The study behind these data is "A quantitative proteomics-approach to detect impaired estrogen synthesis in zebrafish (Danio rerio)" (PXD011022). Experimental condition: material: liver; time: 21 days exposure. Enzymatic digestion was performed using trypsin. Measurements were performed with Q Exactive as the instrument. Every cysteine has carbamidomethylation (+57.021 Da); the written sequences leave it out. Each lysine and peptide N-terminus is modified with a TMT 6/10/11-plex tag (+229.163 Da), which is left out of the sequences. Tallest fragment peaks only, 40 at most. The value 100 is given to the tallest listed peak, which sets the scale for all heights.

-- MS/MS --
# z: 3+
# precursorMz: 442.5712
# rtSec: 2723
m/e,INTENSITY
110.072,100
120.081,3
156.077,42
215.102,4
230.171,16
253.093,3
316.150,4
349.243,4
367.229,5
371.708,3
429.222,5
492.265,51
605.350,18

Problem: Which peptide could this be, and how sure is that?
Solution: FDIHDVTLH - 99%

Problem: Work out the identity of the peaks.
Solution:
  110.072 immonium H
  120.081 immonium F
  156.077 y1
  215.102 internal DV
  230.171 whole tag
  253.093 internal HD
  316.150 internal DVT
  349.243 a1
  371.708 b4^2
  429.222 b5^2
  492.265 b2
  605.350 b3

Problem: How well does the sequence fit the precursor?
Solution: Referenced to the computed m/z of 442.5732, the error is -4.6 ppm.

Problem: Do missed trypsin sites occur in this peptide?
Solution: No missed cleavages.

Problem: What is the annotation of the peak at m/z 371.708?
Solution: What appears at m/z 371.708 is b4^2, namely the first 4 residues (FDIH), charge 2+.